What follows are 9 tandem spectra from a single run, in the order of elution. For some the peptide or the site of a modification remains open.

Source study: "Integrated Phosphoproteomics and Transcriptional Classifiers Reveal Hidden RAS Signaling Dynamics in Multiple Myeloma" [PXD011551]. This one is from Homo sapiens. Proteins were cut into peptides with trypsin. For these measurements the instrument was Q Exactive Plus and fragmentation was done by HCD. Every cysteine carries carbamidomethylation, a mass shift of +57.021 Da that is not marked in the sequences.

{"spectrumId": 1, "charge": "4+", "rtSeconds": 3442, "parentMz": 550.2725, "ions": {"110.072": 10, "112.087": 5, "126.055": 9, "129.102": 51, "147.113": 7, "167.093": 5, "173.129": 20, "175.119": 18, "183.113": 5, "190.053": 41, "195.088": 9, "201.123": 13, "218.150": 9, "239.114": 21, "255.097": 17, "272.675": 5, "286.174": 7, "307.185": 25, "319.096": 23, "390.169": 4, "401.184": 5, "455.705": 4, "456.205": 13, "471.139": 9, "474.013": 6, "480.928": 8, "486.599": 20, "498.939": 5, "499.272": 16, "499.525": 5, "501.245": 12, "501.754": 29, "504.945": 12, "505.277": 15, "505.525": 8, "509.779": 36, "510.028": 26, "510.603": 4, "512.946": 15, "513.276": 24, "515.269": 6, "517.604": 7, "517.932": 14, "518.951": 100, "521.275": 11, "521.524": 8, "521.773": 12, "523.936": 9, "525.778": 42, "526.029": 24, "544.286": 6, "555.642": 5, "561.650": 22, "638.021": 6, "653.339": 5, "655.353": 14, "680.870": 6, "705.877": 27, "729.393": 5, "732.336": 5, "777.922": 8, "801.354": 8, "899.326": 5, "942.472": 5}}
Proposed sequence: [+42.0106]-M[+15.9949]EVKPPPGRPQPDS[+79.9663]GRRR (0.99)
Peak identities:
b_9++	525.778
b_1+	190.053
y_5-H3PO4++	307.185
b_2+	319.096
y_1+	175.119
b_2-CH4SO+	255.097
y_14-H3PO4++	777.922
y_12-H3PO4++	680.870
y_13-H3PO4++	729.393
y_4++	272.675
Imm-R-NH3	112.087
a_3+	390.169

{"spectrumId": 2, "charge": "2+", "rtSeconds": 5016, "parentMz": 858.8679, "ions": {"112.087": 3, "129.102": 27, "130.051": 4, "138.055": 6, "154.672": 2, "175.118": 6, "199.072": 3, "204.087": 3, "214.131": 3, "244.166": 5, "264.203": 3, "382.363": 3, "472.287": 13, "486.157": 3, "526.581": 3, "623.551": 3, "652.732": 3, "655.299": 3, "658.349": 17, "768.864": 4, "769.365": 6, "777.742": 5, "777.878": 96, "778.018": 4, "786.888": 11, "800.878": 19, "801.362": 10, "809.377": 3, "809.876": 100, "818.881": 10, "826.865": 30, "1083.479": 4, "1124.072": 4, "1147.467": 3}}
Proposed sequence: RGSLEM[+15.9949]SS[+79.9663]DGEPLSR (0.35) / RGSLEM[+15.9949]S[+79.9663]SDGEPLSR (0.30) / RGS[+79.9663]LEM[+15.9949]SSDGEPLSR (0.20)
Peak identities under the best match:
prec-H3PO4++	809.876
prec-CH4SO++	826.865
y_6+	658.349
y_4+	472.287
y_1+	175.118
b_11-H3PO4+	1147.467
Imm-R-NH3	112.087
b_2+	214.131

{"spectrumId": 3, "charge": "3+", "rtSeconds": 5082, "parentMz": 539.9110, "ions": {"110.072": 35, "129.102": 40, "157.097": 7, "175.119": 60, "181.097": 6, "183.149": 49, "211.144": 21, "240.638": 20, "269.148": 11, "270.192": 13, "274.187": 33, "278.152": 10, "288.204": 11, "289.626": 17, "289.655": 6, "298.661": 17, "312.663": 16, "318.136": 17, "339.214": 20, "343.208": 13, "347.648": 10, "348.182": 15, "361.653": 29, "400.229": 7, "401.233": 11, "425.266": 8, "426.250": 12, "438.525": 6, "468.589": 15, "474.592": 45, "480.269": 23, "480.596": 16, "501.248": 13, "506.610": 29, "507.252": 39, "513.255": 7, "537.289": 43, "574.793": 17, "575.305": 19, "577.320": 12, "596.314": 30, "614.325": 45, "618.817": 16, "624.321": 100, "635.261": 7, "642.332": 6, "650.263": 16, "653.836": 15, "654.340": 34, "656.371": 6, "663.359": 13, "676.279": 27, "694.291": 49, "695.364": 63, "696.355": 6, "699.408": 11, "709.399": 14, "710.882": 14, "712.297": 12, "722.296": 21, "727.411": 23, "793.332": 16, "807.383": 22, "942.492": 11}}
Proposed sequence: RLS[+79.9663]STSLASGHS[+79.9663]VR (0.60) / RLSS[+79.9663]TSLASGHS[+79.9663]VR (0.30) / RLSST[+79.9663]SLASGHS[+79.9663]VR (0.05)
Peak identities under the best match:
y_6-H3PO4+	624.321
y_7-H3PO4+	695.364
y_1+	175.119
b_6-H2O+	694.291
b_6-H3PO4+	614.325
y_5-H3PO4+	537.289
prec-H3PO4+++	507.252
Imm-H	110.072
y_2+	274.187
y_6++	361.653
b_7-H3PO4+	727.411
y_4-H3PO4+	480.269
b_7-H2O+	807.383
y_6+	722.296
b_3-H3PO4+	339.214
y_4-H3PO4++	240.638
y_5++	318.136
y_4++	289.626
y_7+	793.332
y_6-H3PO4++	312.663
y_7-H3PO4++	348.182
b_2+	270.192
y_3-H3PO4+	343.208
b_6+	712.297
b_4-H3PO4+	426.250
y_5-H3PO4++	269.148
b_10-H3PO4+	942.492
b_6-H2O++	347.648
y_5+	635.261

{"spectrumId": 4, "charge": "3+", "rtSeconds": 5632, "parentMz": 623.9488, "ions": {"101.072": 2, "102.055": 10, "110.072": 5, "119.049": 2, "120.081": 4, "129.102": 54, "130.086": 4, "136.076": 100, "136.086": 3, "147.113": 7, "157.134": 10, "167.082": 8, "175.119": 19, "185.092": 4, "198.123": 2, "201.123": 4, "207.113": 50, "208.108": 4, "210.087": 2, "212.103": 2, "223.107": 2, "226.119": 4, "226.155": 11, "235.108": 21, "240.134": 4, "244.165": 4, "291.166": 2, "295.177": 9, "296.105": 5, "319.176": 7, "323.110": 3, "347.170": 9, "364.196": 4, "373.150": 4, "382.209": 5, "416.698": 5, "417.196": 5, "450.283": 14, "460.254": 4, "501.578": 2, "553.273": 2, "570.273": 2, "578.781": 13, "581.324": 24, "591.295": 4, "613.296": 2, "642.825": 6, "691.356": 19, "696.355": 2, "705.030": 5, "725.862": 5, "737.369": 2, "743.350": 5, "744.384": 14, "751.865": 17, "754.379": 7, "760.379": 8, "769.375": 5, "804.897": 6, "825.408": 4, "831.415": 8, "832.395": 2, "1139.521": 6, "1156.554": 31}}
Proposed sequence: YASS[+79.9663]PKPNNSYMFKR (0.98)
Peak identities:
Imm-Y	136.076
a_2+	207.113
y_9+	1156.554
y_4+	581.324
b_2+	235.108
y_1+	175.119
y_11++	691.356
y_3+	450.283
y_5+	744.384
y_9++	578.781
int(PK)	226.155
y_6+	831.415
y_14-H3PO4++	804.897
y_9-NH3+	1139.521
y_10++	642.825
y_13-H3PO4++	769.375
y_12-H3PO4++	725.862
prec-H3PO4+++	591.295
Imm-F	120.081
y_4++	291.166
int(PN)	212.103
y_9-NH3++	570.273

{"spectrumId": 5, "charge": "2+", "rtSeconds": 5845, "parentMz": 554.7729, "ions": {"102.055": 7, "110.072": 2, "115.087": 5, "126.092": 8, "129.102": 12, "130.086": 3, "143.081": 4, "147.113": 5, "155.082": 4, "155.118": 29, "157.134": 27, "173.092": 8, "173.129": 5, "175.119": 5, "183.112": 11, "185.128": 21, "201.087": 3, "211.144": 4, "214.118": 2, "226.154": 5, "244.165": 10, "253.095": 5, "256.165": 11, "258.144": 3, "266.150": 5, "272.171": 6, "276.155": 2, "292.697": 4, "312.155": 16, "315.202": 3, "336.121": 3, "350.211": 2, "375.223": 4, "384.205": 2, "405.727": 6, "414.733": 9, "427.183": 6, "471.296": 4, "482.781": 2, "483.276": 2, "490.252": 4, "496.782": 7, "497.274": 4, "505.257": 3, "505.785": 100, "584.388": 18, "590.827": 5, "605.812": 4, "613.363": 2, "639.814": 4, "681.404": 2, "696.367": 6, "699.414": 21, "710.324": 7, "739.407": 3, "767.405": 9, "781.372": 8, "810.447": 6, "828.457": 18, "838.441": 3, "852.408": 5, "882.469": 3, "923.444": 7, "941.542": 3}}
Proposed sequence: S[+79.9663]LEDLRAPK (0.99)
Peak identities:
prec-H3PO4++	505.785
y_6+	699.414
y_5+	584.388
y_7+	828.457
b_3-H3PO4+	312.155
y_1-H2O+	129.102
b_2-H3PO4+	183.112
y_2+	244.165
y_7++	414.733
b_7-H3PO4+	767.405
Imm-E	102.055
y_7-H2O+	810.447
y_7-H2O++	405.727
b_4-H3PO4+	427.183
b_6-H3PO4+	696.367
y_1+	147.113
a_2+	253.095
y_2-H2O+	226.154
y_5++	292.697
y_3+	315.202
y_8+	941.542
y_1-NH3+	130.086
y_6-H2O+	681.404
b_7-H3PO4++	384.205
y_6++	350.211

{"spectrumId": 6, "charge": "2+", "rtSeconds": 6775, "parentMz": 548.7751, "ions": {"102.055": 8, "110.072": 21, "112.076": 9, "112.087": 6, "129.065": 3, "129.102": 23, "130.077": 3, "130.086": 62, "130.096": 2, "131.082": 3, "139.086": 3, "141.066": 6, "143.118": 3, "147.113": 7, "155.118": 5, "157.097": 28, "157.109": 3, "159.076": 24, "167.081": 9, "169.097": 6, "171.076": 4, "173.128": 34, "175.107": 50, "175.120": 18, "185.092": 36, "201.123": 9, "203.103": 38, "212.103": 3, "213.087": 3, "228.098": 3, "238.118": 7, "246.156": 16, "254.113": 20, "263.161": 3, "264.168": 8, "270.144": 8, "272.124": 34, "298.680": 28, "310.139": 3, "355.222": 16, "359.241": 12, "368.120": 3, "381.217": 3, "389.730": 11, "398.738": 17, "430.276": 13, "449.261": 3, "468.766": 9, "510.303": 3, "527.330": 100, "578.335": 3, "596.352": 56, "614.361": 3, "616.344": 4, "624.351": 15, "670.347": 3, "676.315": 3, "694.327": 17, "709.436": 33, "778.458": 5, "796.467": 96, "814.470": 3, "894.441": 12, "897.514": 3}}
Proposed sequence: TTSIS[+79.9663]PALAR (0.99)
Peak identities:
y_5+	527.330
y_8-H3PO4+	796.467
y_6-H3PO4+	596.352
a_2+	175.107
b_2+	203.103
b_2-H2O+	185.092
b_3-H2O+	272.124
int(SI-CO)	173.128
y_7-H3PO4+	709.436
y_6-H3PO4++	298.680
y_1+	175.120
y_6+	694.327
y_8-H3PO4++	398.738
y_2+	246.156
y_7-H3PO4++	355.222
y_4+	430.276
y_3+	359.241
y_8+	894.441
int(SI)	201.123
y_5++	264.168
int(PA)	169.097
Imm-R-NH3	112.087
y_6-H2O+	676.315
y_9-H3PO4++	449.261
y_1-H2O+	157.109
y_9-H3PO4+	897.514
int(SIS[+79.9663])	368.120
y_5-NH3+	510.303

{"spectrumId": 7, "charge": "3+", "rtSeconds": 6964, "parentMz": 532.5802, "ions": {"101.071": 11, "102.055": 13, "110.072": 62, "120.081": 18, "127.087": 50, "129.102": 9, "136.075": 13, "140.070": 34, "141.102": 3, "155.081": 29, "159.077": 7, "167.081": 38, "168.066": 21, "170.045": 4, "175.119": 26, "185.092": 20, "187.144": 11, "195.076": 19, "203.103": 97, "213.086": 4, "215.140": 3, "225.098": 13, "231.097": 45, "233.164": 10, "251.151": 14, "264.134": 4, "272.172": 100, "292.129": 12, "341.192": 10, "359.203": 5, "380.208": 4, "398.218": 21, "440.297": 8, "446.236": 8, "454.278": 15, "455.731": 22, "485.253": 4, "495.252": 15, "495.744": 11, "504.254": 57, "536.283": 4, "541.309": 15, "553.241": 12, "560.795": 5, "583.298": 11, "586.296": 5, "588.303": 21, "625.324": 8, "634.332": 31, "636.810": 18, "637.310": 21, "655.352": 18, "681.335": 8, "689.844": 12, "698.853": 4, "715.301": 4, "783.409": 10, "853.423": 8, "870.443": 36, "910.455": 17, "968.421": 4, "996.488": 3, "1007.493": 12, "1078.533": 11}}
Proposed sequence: TEFLHSQNSLS[+79.9663]PR (0.65) / TEFLHSQNS[+79.9663]LSPR (0.35)
Peak identities under the best match:
y_2+	272.172
a_2+	203.103
Imm-H	110.072
y_9-H3PO4++	504.254
b_2+	231.097
y_8-H3PO4+	870.443
y_11-H3PO4++	634.332
y_1+	175.119
int(FLH)	398.218
Imm-F	120.081
y_6-H3PO4+	655.352
y_4-H3PO4+	454.278
y_5-H3PO4+	541.309
int(LH)	251.151
Imm-E	102.055
int(HS)	225.098
y_9++	553.241
y_9-H3PO4+	1007.493
Imm-Q	101.071
y_3-H3PO4+	341.192
y_7-H3PO4+	783.409
y_10-H3PO4++	560.795
y_8+	968.421
b_2-H2O+	213.086
y_12-H3PO4++	698.853
int(FLHS)	485.253

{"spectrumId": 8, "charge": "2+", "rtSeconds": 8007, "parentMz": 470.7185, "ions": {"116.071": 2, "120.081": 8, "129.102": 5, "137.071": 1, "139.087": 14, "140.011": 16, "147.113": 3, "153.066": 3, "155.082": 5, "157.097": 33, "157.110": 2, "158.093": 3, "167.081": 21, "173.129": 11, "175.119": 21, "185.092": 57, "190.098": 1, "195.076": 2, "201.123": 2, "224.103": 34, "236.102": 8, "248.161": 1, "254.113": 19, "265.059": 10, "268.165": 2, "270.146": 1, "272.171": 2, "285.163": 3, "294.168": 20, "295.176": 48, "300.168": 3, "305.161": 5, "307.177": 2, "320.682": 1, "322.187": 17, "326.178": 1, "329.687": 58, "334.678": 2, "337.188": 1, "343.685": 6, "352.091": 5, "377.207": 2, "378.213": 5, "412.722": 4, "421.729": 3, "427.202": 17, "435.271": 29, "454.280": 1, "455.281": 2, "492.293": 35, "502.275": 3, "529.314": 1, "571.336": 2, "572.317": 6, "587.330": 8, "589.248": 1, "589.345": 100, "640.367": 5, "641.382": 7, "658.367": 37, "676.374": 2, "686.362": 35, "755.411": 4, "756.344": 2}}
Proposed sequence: SPS[+79.9663]PGLFR (0.99)
Peak identities:
y_5+	589.345
y_6-H3PO4++	329.687
b_2+	185.092
y_5++	295.176
y_6-H3PO4+	658.367
y_4+	492.293
a_2+	157.097
y_3+	435.271
y_1+	175.119
b_2-H2O+	167.081
b_3-H3PO4+	254.113
y_2+	322.187
y_7++	427.202
int(PS[+79.9663])	265.059
Imm-F	120.081
y_5-NH3+	572.317
int(PG)	155.082
b_3+	352.091
y_2-NH3+	305.161
y_7-H3PO4++	378.213
y_1-NH3+	158.093
prec-H3PO4++	421.729
y_1-H2O+	157.110
y_6+	756.344
int(PGL)	268.165

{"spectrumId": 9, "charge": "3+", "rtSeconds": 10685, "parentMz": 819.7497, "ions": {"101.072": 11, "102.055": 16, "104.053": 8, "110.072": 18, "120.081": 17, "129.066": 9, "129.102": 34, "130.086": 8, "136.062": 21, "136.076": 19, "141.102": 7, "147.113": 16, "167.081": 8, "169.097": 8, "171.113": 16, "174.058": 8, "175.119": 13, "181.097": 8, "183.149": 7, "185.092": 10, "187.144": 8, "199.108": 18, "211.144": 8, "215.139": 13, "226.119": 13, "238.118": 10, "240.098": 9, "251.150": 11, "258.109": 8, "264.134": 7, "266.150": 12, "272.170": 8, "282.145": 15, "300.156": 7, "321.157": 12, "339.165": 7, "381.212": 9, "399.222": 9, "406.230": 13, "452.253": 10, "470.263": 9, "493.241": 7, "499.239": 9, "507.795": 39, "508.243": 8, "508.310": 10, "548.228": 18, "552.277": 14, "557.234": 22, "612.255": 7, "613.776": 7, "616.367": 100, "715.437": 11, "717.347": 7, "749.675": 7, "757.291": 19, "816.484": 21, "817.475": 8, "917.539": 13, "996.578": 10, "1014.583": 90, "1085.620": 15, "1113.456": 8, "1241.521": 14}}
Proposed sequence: GAPPAGTSPS[+79.9663]PGTTLAPTTVPITSAK (0.50) / GAPPAGTS[+79.9663]PSPGTTLAPTTVPITSAK (0.35)
Peak identities under the best match:
y_6+	616.367
y_10+	1014.583
y_10++	507.795
y_1-H2O+	129.102
y_8+	816.484
int(PT)	199.108
y_1+	147.113
int(PT-CO)	171.113
y_11+	1085.620
int(PTT-H2O)	282.145
b_14-H2O+	1241.521
b_7+	552.277
int(TL)	215.139
b_3+	226.119
y_4+	406.230
y_9+	917.539
int(APP)	266.150
y_7+	715.437
a_2+	101.072
y_10-H2O+	996.578
int(SP)	185.092
b_2+	129.066
int(PTTV)	399.222
int(PGTTL)	470.263
int(AP)	169.097
y_1-NH3+	130.086
int(SP-H2O)	167.081
int(PT-H2O)	181.097
int(PI)	211.144
int(TL-CO)	187.144
int(PTT)	300.156
int(PI-CO)	183.149
int(AP-CO)	141.102